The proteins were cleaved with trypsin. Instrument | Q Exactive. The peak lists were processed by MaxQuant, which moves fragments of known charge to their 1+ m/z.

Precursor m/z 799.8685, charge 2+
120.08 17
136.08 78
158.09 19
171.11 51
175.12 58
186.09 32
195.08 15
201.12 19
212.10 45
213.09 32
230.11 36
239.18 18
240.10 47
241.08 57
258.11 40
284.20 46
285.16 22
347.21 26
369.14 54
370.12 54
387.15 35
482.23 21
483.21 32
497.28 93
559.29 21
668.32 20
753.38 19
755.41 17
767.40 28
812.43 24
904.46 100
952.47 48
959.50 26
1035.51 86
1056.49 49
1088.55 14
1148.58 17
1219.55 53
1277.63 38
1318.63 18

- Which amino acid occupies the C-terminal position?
  It is arginine (R).

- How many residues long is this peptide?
  Length: 13 residues.

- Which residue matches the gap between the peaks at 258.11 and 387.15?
  The distance between the peaks is 129.04, which fits the residue mass of glutamate (E), 129.04.

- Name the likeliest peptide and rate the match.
  QEELM[+15.9949]GQVNTFMR
ID confidence: 99%
Competing matches: none found

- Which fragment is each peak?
  1035.51: y9-CH4SO
175.12: y1
241.08: b2-NH3
369.14: b3-H2O
370.12: b3-NH3
952.47: y8
240.10: b2-H2O
258.11: b2
1277.63: y11-CH4SO
230.11: a2
387.15: b3
483.21: b4-NH3
767.40: y6
285.16: internal-GQV
482.23: b4-H2O
668.32: y5
158.09: y1-NH3
120.08: immonium F

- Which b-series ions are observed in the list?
  b2 and b3.

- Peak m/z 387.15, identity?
  Ion b3 is the peak at m/z 387.15: the first 3 residues (QEE), charge 1+.